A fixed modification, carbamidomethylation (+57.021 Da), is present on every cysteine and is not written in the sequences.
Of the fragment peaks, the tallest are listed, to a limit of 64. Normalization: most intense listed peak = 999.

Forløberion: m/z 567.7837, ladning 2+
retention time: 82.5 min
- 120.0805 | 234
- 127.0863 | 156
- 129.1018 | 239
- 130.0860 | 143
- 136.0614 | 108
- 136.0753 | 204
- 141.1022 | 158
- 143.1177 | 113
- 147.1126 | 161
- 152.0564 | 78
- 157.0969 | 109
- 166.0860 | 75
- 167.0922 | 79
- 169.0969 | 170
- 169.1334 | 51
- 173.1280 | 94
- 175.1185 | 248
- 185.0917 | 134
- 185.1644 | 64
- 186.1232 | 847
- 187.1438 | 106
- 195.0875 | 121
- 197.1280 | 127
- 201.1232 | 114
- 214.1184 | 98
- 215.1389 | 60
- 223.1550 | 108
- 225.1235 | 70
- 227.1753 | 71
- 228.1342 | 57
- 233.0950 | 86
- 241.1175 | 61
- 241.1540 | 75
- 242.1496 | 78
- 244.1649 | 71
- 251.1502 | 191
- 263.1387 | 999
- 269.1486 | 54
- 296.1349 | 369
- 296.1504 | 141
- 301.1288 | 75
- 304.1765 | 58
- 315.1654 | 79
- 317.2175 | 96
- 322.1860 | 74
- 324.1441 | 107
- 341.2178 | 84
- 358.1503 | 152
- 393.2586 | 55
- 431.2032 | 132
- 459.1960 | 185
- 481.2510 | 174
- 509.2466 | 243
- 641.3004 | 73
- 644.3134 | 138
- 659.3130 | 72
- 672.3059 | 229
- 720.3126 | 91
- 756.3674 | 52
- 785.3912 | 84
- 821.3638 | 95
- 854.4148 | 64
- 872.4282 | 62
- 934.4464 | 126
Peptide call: NVTGHYISPF, firm, 99%
Mods: none
Chemical formula: C53H75N13O15
Calculated mass: 1133.5506 Da
Matched intensity: 46%
Cleavages seen: 7 of 9
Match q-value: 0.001
Source protein: Inorganic pyrophosphatase 2, mitochondrial (PPA2, Q9H2U2)
Position in protein: 54-63
Specificity: one end was not made by the enzyme
Interpreted peaks: 166.09: y(1)+, 263.14: y(2)+, 214.12: b(2)+, 315.17: b(3)+, 509.25: b(5)+, 672.31: b(6)+, 785.39: b(7)+, 872.43: b(8)+, 854.41: b(8)-H2O+, 186.12: a(2)+, 481.25: a(5)+, 644.31: a(6)+, 296.13: internal-TGH, 358.15: internal-GHY, 459.20: internal-TGHY, 120.08: Imm-F, 136.08: Imm-Y

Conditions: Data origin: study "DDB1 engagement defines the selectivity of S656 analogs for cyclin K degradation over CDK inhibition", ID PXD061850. Sampled organism(s): Homo sapiens. Sample details: strain: OCI-AML5; material: cells. Protease for the digest: trypsin. Data were collected with HCD fragmentation on Q Exactive HF.